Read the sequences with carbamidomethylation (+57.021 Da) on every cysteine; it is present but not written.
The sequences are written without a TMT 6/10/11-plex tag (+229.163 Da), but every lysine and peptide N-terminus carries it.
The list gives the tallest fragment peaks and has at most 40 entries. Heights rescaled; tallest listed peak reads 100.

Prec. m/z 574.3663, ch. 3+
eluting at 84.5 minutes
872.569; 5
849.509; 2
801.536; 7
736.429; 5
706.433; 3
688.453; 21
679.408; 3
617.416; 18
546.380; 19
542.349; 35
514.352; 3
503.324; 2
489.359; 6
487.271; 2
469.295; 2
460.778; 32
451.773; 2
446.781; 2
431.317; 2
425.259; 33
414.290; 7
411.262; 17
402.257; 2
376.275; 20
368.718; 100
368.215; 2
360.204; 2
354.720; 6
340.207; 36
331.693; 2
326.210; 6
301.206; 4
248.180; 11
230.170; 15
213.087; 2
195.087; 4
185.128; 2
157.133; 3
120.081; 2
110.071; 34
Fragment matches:
* 376.275 = y_1
* 489.359 = y_2
* 546.380 = y_3
* 617.416 = y_4
* 688.453 = y_5
* 801.536 = y_6
* 872.569 = y_7
* 301.206 = b_1
* 414.290 = b_2
* 542.349 = b_3
* 679.408 = b_4
* 340.207 = b_4(2+)
* 736.429 = b_5
* 368.718 = b_5(2+)
* 849.509 = b_6
* 425.259 = b_6(2+)
* 460.778 = b_7(2+)
* 331.693 = b_4-NH3(2+)
* 360.204 = b_5-NH3(2+)
* 451.773 = b_7-H2O(2+)
* 514.352 = a_3
* 157.133 = internal LA-CO
* 185.128 = internal LA
* 195.087 = internal HG
* 110.071 = imm. H
* 230.170 = cleaved tag
Call: AIQHGLAIAAGIK
Confidence: secure
PTMs: only the fixed ones
Calculated monoisotopic mass: 1720.0765 Da
Explained intensity: 88%
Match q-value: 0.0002
Neutral mass: 1720.077 Da

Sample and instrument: Proteolysis: trypsin.